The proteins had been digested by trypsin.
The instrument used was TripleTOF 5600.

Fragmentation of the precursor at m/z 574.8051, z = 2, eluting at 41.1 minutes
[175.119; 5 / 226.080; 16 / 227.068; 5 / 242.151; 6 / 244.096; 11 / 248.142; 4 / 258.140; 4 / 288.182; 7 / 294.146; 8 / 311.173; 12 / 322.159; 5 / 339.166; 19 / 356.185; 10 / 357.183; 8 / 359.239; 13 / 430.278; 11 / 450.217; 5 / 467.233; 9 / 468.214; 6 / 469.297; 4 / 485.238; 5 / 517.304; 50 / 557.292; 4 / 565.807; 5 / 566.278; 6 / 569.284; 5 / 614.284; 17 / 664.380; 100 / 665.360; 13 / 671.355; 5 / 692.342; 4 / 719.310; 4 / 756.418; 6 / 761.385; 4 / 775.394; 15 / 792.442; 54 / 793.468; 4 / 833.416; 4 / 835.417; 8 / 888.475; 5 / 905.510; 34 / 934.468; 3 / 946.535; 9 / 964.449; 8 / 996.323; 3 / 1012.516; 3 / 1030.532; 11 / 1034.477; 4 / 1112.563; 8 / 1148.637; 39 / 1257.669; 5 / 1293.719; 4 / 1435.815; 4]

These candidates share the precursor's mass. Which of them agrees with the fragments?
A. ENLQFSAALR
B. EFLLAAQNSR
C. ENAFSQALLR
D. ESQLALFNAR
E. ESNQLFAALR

A, which is ENLQFSAALR.

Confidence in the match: 0.99
Annotated peaks:
- y6, 664.380
- y7, 792.442
- y5, 517.304
- y8, 905.510
- b3-H2O, 339.166
- b5-H2O, 614.284
- b2-H2O, 226.080
- y3, 359.239
- b2, 244.096
- y4, 430.278
- b4-H2O, 467.233
- b3, 357.183
- b4-NH3, 468.214
- internal-LQ, 242.151
- b4, 485.238
- p-H2O++, 565.807
- y1, 175.119
- b2-NH3, 227.068